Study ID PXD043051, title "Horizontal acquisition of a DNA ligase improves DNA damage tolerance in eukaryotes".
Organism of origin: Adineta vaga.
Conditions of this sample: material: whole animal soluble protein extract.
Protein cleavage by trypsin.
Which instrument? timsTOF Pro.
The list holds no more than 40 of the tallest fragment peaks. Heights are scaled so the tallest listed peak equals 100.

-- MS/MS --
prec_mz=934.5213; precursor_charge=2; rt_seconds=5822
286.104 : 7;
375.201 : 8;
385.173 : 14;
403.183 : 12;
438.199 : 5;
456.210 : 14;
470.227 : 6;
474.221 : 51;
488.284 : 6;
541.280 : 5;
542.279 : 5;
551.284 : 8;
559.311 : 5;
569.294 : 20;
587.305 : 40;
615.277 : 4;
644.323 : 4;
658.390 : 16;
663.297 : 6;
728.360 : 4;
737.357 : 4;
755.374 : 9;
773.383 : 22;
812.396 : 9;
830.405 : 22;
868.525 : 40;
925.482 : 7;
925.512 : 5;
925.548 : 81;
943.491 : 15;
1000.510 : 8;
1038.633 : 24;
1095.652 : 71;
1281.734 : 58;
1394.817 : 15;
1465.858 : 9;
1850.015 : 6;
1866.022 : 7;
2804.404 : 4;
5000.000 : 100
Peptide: DSTVAIWGLGPIGLLEAR
Certainty: confident, 99%
Modifications: none
Formula: C85H138N22O25
Theoretical neutral mass: 1867.0203 Da
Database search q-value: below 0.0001
Order taken from the database: D1-V4, P11-I12, G13-L14, E16-R18
Peak annotations: 286.104 = b3-H2O; 375.201 = y3; 385.173 = b4-H2O; 403.183 = b4; 456.210 = b5-H2O; 474.221 = b5; 488.284 = y4; 559.311 = a6; 569.294 = b6-H2O; 587.305 = b6; 658.390 = y6; 755.374 = b7-H2O; 773.383 = b7; 812.396 = b8-H2O; 830.405 = b8; 868.525 = y8; 925.482 = b9-H2O; 925.512 = parent-H2O^2+; 925.548 = y9; 943.491 = b9; 1000.510 = b10; 1038.633 = y10; 1095.652 = y11; 1281.734 = y12; 1394.817 = y13; 1465.858 = y14